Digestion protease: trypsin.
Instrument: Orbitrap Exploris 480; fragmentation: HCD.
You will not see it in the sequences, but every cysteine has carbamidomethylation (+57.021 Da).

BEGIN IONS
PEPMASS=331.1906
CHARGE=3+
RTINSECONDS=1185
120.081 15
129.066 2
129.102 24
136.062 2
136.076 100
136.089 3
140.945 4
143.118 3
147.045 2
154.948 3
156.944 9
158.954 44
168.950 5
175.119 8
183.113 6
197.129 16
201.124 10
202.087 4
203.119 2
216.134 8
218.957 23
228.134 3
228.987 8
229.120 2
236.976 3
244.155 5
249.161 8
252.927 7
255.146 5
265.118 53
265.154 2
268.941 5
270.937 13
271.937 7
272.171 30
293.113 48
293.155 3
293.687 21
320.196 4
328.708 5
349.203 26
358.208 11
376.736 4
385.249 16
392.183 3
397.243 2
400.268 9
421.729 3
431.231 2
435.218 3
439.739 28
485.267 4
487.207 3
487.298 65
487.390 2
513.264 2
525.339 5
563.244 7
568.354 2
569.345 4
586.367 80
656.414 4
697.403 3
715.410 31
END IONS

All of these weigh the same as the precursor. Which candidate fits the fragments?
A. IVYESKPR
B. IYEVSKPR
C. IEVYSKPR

Option B: IYEVSKPR.

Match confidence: 99%
What each peak is: imm(Y) = 136.076; y1 = 175.119; int EV-CO = 201.124; int SK = 216.134; int EV = 229.120; y4++ = 244.155; a2 = 249.161; y2-NH3 = 255.146; int YE-CO = 265.118; y2 = 272.171; int YE = 293.113; y5++ = 293.687; y6-H2O++ = 349.203; y6++ = 358.208; int YEV = 392.183; y3 = 400.268; y7-NH3++ = 431.231; y7++ = 439.739; y4 = 487.298; y5-H2O = 568.354; y5-NH3 = 569.345; y5 = 586.367; y6-H2O = 697.403; y6 = 715.410